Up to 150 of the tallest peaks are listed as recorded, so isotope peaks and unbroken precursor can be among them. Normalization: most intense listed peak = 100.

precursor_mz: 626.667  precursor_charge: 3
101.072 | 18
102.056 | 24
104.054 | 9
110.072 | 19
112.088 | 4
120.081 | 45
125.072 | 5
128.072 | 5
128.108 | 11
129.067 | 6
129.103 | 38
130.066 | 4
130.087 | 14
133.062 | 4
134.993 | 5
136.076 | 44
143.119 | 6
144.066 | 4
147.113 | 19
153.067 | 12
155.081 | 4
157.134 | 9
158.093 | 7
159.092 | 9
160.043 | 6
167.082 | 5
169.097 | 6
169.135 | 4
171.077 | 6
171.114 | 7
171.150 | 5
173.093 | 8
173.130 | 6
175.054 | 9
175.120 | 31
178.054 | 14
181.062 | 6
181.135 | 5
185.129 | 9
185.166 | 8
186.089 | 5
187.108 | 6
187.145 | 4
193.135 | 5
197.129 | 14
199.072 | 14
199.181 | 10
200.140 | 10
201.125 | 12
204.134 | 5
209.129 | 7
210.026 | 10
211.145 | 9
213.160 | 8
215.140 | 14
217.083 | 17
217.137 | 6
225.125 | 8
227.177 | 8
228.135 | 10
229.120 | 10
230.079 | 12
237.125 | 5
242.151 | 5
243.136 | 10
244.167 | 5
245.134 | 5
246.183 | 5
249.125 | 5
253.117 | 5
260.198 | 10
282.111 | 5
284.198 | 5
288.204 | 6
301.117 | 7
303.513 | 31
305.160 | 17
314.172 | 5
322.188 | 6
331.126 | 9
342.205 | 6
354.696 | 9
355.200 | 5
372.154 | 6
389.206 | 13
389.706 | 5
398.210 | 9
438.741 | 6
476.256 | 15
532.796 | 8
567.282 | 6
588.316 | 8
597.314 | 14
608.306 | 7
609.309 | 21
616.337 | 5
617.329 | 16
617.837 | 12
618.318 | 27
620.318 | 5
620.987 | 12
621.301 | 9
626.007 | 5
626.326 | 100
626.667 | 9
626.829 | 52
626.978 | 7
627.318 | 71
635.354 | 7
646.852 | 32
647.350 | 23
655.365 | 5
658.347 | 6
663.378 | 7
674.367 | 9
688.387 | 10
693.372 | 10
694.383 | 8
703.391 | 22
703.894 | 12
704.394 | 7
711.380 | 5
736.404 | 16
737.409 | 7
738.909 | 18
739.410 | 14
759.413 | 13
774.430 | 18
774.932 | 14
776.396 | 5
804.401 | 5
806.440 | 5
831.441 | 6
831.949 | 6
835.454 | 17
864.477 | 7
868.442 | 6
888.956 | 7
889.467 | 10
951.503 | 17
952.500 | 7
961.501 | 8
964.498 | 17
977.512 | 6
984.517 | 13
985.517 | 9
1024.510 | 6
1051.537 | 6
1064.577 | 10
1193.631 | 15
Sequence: TN(deam)NAAIVELSQTANKFR
Est. probability: 98%
Calculated monoisotopic mass: 1876.9643 Da
Bond coverage: 14 of 16
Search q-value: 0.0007
Source protein: HPr family phosphocarrier protein (KB449_15890, A0ABT6TI19)
Position in protein: 2-18
Observed mass: 1876.979 Da
Identified fragments: y1 +R at 175.12, y2 +F at 322.19, y5 +ANK at 635.35, y6 +T at 736.40, y7 +Q at 864.48, y8 +S at 951.50, y8(2+) at 476.26, y9 +L at 1064.58, y9(2+) at 532.80, y10 +E at 1193.63, y10(2+) at 597.31, y11(2+) +V at 646.85, y12(2+) +I at 703.39, y13(2+) +A at 738.91, y14(2+) +A at 774.43, y15(2+) +N at 831.44, y16(2+) +N(deam) at 888.96, b2 +TN(deam) at 217.08, b3 +N at 331.13, y1-NH3 at 158.09, y2-NH3 at 305.16, y10-H2O(2+) at 588.32, b2-H2O at 199.07, p-NH3(3+) at 620.99, p(3+) at 626.67, internal-AIV at 284.20, internal-N(deam)NA at 301.12, internal-IVE at 342.21, internal-N(deam)NAA at 372.15, immonium Q at 101.07, immonium E at 102.06, immonium R-NH3 at 112.09, immonium F at 120.08, y11(2+) isotope at 647.35, y12(2+) isotope at 703.89, y12(2+) 2nd isotope at 704.39, y6 isotope at 737.41, y13(2+) isotope at 739.41, y14(2+) isotope at 774.93, y15(2+) isotope at 831.95, y8 isotope at 952.50

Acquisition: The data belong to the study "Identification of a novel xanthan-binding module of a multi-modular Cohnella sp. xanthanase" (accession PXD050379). Sample species: Cohnella sp. Protease for the digest: trypsin. Instrument: Q Exactive HF (fragmentation by HCD).